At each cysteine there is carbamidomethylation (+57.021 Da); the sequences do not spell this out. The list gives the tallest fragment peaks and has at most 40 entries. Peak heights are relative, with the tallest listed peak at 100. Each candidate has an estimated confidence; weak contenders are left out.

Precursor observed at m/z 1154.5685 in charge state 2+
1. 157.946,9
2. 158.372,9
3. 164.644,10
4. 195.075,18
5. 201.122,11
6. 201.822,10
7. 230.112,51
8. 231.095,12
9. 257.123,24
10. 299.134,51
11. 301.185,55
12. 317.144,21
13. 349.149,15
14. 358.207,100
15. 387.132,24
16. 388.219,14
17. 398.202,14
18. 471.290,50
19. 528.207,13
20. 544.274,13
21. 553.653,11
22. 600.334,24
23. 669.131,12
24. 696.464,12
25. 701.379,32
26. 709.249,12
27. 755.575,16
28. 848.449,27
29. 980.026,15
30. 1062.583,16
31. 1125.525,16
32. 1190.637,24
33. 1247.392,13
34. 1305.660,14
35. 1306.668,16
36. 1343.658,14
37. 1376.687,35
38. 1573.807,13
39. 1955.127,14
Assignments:
301.185 y3
358.207 y4
471.290 y5
600.334 y6
701.379 y7
848.449 y8
1062.583 y10
1190.637 y12
1305.660 y13
1376.687 y14
230.112 b2
317.144 b3
544.274 b5
299.134 b3-18
398.202 b4-18
231.095 internal TE
257.123 internal QQ
1306.668 y13 M+1
Top hit: TQSVQQM(+15.99)IADGATLFTEIGPGK - secure
Modified residues: oxidation on M7; Mass error: -8.3 ppm; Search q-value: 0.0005; Protein match: Malonyl CoA-acyl carrier protein transacylase (Fjoh_1730, A5FJ54); Location: 251-272; Taxon: Flavobacterium johnsoniae; Termini: one end was not made by the enzyme; Stretches of unproven order: T1-Q2, V4-Q5, Q6-I8, G11-A12, T13-L14, P20-K22

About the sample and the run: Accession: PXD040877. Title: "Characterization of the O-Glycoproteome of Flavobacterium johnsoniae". Derived from Flavobacterium johnsoniae UW101. The sample: strain: UW101; material: soluble fraction; extract: SDS-PAGE gel bands, trypsin digest. Proteolysis was carried out with trypsin. The mass spectrometer was Orbitrap Fusion Lumos.